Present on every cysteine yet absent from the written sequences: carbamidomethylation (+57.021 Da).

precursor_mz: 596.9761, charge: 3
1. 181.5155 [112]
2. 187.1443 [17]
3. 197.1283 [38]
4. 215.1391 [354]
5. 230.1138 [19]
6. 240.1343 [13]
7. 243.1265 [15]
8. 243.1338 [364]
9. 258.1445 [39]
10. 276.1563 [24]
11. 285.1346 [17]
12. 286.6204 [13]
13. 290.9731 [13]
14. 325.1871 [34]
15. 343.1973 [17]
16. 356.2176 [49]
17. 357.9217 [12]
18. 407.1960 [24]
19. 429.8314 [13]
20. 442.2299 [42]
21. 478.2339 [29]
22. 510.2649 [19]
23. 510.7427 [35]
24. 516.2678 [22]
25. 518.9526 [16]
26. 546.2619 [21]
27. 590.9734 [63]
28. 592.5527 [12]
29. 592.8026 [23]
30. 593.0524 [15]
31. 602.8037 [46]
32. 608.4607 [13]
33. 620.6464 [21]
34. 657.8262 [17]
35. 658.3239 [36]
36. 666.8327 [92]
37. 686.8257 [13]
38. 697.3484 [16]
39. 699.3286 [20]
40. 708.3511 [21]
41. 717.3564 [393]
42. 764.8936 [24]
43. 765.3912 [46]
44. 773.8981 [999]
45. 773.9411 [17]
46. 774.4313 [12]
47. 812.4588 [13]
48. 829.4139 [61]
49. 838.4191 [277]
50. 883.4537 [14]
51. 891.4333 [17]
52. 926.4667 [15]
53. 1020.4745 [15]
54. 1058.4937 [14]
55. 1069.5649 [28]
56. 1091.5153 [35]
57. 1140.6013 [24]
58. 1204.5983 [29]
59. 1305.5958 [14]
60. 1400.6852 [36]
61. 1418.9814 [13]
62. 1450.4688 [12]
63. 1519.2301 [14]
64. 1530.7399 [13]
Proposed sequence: LELTQLAERQEAMEK 99%
Elemental formula: C75H129N21O27S | Precursor mass error: -1.3 ppm | Explained intensity: 83% | From protein: Intraflagellar transport protein 74 (IFT74, Q6RCE1) | Measured neutral mass: 1787.906 Da
Peak annotations: y2 at 276.1563; y3 at 407.1960; y4 at 478.2339; y7 at 891.4333; y8 at 1020.4745; y8^2+ at 510.7427; y9 at 1091.5153; y9^2+ at 546.2619; y10 at 1204.5983; y10^2+ at 602.8037; y11^2+ at 666.8327; y12^2+ at 717.3564; y13^2+ at 773.8981; y13^3+ at 516.2678; y14^2+ at 838.4191; b2 at 243.1338; b3 at 356.2176; y2-H2O at 258.1445; y11-H2O^2+ at 657.8262; y11-NH3^2+ at 658.3239; y12-H2O^2+ at 708.3511; y13-H2O^2+ at 764.8936; y13-NH3^2+ at 765.3912; y14-H2O^2+ at 829.4139; a2 at 215.1391; parent-H2O^3+ at 590.9734; int TQ at 230.1138; int LTQ-H2O at 325.1871; int LTQ at 343.1973; int QLAE at 442.2299

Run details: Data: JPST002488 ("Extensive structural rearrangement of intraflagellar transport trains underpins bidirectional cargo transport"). Source species: Chlamydomonas reinhardtii. Protease for the digest: trypsin. The mass spectrometer used for acquisition was Orbitrap Eclipse.